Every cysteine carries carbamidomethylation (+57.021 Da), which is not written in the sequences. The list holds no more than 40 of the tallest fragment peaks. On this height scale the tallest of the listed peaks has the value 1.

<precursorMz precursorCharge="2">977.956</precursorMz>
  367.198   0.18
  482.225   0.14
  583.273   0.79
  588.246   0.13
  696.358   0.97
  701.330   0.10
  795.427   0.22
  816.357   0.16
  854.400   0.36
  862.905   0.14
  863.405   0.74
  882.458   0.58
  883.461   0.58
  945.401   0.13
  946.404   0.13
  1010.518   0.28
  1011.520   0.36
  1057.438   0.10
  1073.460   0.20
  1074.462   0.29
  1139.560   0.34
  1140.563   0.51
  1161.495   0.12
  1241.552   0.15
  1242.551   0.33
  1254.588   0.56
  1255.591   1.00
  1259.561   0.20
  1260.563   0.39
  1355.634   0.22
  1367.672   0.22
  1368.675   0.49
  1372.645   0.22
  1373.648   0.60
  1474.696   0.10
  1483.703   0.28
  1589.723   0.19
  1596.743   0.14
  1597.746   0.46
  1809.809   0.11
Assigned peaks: y6 696.358; y5 583.273; y8 13C 883.461; y8 882.458; y11 1254.588; y10 1139.560; y9 1010.518; b12 1372.645; y7 795.427; y12 1367.672; b9 1073.460; b11 1259.561; y3 367.198; b7 816.357; b11-H2O 1241.552; y15++ 862.905; y4 482.225; y14 1596.743; b8 13C 946.404; b8 945.401; b5 588.246; b6 701.330
ID: MVQNDLDEQSVITDGYK
Conf.: 99%
Mods: none | Elemental formula: C82H131N21O32S | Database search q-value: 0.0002 | Protein match: Pyruvate carboxylase (pycA, A0A0H3JRU9) | Residues: 889-905 | Measured neutral mass: 1953.897 Da | Termini: one end was not made by the enzyme | Order taken from the database: M1-V2, N4-D5, G15-K17

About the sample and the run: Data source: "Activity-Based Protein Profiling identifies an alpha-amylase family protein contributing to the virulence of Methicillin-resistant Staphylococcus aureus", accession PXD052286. The origin of the sample is Staphylococcus aureus. Sample details: strain: USA300 JE2; material: cells; medium: tryptic soy agar with 100 mM MgCl2; time: 24 h growth; extract: streptavidin enrichment of probe-labelled proteins. The digesting enzyme was trypsin. These are CID spectra acquired on LTQ Orbitrap.